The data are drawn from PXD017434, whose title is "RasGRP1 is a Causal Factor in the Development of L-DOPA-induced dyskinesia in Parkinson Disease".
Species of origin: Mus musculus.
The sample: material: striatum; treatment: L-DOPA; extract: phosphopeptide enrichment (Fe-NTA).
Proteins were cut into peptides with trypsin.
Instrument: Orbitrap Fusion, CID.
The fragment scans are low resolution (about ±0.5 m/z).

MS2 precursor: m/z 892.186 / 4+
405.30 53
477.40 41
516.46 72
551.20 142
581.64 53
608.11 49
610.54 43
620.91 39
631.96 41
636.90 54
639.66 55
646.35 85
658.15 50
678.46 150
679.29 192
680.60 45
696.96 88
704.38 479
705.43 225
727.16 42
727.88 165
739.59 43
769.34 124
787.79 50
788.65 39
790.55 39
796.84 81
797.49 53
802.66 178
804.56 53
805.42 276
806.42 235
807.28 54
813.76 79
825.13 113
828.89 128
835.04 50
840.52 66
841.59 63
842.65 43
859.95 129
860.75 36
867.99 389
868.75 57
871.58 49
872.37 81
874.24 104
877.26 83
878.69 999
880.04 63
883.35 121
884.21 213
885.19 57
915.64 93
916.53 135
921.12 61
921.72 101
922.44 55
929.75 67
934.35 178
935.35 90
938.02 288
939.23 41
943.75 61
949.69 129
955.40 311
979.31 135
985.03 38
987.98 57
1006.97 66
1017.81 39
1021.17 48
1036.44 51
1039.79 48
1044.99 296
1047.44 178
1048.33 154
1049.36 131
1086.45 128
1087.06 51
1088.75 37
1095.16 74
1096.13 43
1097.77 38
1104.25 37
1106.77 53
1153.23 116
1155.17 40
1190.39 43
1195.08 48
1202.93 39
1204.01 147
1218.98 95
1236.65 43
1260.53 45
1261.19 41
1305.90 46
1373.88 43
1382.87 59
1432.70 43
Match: [+229.1629]-DTSLPK[+229.1629]GDT[+79.9663]PPPETITDTNLETPSDTER
How sure: favoured, 70%
Runners-up: [+229.1629]-DTSLPK[+229.1629]GDTPPPET[+79.9663]ITDTNLETPSDTER (outside chance, 20%)
The site of the modification is ambiguous.
Protein match: Capping protein inhibiting regulator of actin like (Cracdl, E9Q3M9)
Position in protein: 652-679
Neutral mass: 3564.715 Da
Annotation for the leading candidate: y3+ (405.30); b6++ (551.20); b4+ (646.35); b9-H3PO4++ (678.46); y6+ (704.38); y6+ 13C (705.43); y14++ (796.84); y7+ (805.42); precursor-H3PO4++++ (867.99); y8+ (934.35); y8+ 13C (935.35); b14++ (987.98); b15++ (1044.99); y9+ (1047.44); b16++ (1095.16); b22-H3PO4++ (1382.87)